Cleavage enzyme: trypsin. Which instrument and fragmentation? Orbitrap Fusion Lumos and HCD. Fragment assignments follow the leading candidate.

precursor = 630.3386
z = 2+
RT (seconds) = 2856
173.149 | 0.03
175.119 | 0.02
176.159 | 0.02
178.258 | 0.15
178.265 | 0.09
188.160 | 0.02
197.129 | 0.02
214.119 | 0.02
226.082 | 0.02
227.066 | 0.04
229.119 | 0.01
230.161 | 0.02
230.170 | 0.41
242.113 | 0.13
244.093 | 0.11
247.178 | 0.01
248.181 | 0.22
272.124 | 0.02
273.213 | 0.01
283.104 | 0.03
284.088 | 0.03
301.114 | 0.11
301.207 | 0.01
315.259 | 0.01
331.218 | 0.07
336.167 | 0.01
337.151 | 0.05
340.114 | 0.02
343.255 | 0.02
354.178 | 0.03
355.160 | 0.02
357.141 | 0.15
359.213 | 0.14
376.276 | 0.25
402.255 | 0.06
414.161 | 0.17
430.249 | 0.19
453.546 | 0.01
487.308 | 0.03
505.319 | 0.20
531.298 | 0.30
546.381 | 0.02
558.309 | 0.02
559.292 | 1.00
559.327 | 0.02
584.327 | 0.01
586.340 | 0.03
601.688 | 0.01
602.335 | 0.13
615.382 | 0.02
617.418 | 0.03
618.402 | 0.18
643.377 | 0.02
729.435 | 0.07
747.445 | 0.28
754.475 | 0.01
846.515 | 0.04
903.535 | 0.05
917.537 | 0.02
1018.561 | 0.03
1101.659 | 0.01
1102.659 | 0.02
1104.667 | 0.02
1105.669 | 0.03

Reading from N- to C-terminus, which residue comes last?
Lysine, written K.

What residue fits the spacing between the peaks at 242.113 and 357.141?
The step is 115.028; aspartate (D) has residue mass 115.027 and matches it.

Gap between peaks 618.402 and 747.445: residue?
A residue mass of 129.043, that of glutamate (E), matches the observed gap of 129.043.

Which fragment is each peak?
214.119 a2, 230.170 cleaved tag, 242.113 b2, 272.124 int(DGV), 301.114 int(QDG), 340.114 b3-NH3, 357.141 b3, 376.276 y1, 414.161 b4, 487.308 y2-H2O, 505.319 y2, 618.402 y3, 729.435 y4-H2O, 747.445 y4, 846.515 y5, 903.535 y6, 1018.561 y7

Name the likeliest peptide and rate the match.
(ac)-AQDGVELEK(tmt)
Confidence: confident
Competing matches: none in contention

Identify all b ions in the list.
b2, b3 and b4.

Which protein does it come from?
Shiftless antiviral inhibitor of ribosomal frameshifting (Shfl, A0A8C2MAK8), residues 2 to 10.

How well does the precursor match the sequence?
Calculated m/z: 630.3377; error: +1.5 ppm.